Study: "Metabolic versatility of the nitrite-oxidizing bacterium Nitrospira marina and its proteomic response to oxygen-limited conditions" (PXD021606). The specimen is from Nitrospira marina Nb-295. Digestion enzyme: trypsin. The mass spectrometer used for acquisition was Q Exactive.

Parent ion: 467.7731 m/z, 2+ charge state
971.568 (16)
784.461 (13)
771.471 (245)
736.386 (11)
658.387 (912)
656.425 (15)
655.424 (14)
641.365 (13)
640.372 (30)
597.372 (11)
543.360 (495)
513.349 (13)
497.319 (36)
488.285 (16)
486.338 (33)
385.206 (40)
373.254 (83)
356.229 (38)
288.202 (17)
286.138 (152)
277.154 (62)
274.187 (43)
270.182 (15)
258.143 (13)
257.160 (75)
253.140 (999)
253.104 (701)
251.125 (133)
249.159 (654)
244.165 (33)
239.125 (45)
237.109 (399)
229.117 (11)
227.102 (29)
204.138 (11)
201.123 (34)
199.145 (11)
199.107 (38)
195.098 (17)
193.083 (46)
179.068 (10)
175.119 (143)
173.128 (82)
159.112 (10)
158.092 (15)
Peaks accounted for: 175.119 [y1 +R], 274.187 [y2 +V], 373.254 [y3 +V], 486.338 [y4 +I], 543.360 [y5 +G], 658.387 [y6 +D], 771.471 [y7 +L], 277.154 [b2 +YL], 158.092 [y1-NH3], 257.160 [y2-NH3], 356.229 [y3-NH3], 640.372 [y6-H2O], 641.365 [y6-NH3], 249.159 [a2], 199.145 [int VV], 201.123 [int LD-CO], 229.117 [int LD], 270.182 [int GIV], 286.138 [int LDG], 385.206 [int DGIV]
Putative peptide: YLDGIVVR - 0.99
Modified residues: none; Molecular formula: C43H71N11O12; Monoisotopic mass: 933.5284 Da; Precursor error: +3.5 ppm; Intensity explained: 53%; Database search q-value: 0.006; From protein: Ornithine carbamoyltransferase (argF, A0A0K2G776); Measured neutral mass: 933.532 Da